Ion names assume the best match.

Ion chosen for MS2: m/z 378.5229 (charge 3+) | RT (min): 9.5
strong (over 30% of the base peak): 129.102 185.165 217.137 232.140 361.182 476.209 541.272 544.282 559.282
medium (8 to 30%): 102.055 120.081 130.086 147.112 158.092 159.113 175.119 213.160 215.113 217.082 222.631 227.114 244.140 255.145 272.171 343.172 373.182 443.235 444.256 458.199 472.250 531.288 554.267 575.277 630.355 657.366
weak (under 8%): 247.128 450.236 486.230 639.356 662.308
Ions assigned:
m/z 175.119: y1
m/z 232.140: y2
m/z 361.182: y3
m/z 476.209: y4
m/z 575.277: y5
m/z 662.308: y6
m/z 244.140: b2
m/z 373.182: b3
m/z 472.250: b4
m/z 559.282: b5
m/z 158.092: y1-NH3
m/z 215.113: y2-NH3
m/z 343.172: y3-H2O
m/z 458.199: y4-H2O
m/z 227.114: b2-NH3
m/z 541.272: b5-H2O
m/z 444.256: a4
m/z 531.288: a5
m/z 102.055: immonium E
Leading candidate: SREVSVDEGR [firm]
Formula: C44H76N16O19 | Theoretical neutral mass: 1132.5473 Da | Taxon: Homo sapiens | Neutral mass: 1132.547 Da

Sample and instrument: The sample material stems from Homo sapiens. Recorded for this sample: material: right atrium biopsy; clinical group: mitral valve regurgitation; fraction: 4. Digestion of the proteins employed trypsin. How were the spectra acquired? On Q Exactive, using HCD.